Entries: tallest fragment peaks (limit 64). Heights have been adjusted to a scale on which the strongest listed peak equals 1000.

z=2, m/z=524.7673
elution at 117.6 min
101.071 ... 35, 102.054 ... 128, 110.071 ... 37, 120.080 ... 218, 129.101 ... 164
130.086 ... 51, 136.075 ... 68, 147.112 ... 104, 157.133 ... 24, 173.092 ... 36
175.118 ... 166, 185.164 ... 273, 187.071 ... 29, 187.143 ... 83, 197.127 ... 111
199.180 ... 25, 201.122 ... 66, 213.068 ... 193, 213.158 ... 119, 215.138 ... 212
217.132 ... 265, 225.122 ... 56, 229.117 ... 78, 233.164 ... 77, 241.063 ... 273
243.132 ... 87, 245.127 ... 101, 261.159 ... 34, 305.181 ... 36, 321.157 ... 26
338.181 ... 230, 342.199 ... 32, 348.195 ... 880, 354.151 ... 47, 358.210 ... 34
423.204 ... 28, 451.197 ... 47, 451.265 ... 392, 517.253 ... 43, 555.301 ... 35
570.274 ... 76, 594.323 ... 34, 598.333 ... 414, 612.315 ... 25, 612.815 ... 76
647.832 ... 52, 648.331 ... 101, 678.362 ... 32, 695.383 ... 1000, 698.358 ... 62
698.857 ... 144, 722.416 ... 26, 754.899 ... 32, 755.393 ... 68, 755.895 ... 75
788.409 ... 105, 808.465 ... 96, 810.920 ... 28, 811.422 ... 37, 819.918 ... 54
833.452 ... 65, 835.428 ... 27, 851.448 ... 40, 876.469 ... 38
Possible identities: {"C[Pyro-carbamidomethyl]PLPFLYR": "more likely than not, 75%"}
Neutral mass: 1047.520 Da
Explained peaks:
101.071 ... 35 "?", 102.054 ... 128 "?", 110.071 ... 37 "?", 120.080 ... 218 "imm(F)", 129.101 ... 164 "?"
130.086 ... 51 "?", 136.075 ... 68 "imm(Y)", 147.112 ... 104 "?", 157.133 ... 24 "?", 173.092 ... 36 "?"
175.118 ... 166 "y_1", 185.164 ... 273 "?", 187.071 ... 29 "?", 187.143 ... 83 "?", 197.127 ... 111 "?"
199.180 ... 25 "?", 201.122 ... 66 "?", 213.068 ... 193 "a_2", 213.158 ... 119 "?", 215.138 ... 212 "?"
217.132 ... 265 "internal PF-28", 225.122 ... 56 "?", 229.117 ... 78 "?", 233.164 ... 77 "internal FL-28", 241.063 ... 273 "b_2"
243.132 ... 87 "?", 245.127 ... 101 "internal PF", 261.159 ... 34 "internal FL", 305.181 ... 36 "?", 321.157 ... 26 "y_2-17"
338.181 ... 230 "y_2", 342.199 ... 32 "?", 348.195 ... 880 "y_5^2+", 354.151 ... 47 "b_3", 358.210 ... 34 "internal LPF"
423.204 ... 28 "a_4", 451.197 ... 47 "b_4", 451.265 ... 392 "y_3", 517.253 ... 43 "?", 555.301 ... 35 "?"
570.274 ... 76 "?", 594.323 ... 34 "?", 598.333 ... 414 "y_4", 612.315 ... 25 "?", 612.815 ... 76 "?"
647.832 ... 52 "?", 648.331 ... 101 "?", 678.362 ... 32 "y_5-17", 695.383 ... 1000 "y_5", 698.358 ... 62 "?"
698.857 ... 144 "?", 722.416 ... 26 "?", 754.899 ... 32 "?", 755.393 ... 68 "?", 755.895 ... 75 "?"
788.409 ... 105 "?", 808.465 ... 96 "y_6", 810.920 ... 28 "?", 811.422 ... 37 "?", 819.918 ... 54 "?"
833.452 ... 65 "?", 835.428 ... 27 "?", 851.448 ... 40 "?", 876.469 ... 38 "?"

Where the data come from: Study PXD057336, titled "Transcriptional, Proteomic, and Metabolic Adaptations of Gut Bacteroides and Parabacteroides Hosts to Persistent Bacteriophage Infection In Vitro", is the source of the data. Digested with trypsin. Recorded with HCD fragmentation (instrument: Orbitrap Exploris 480).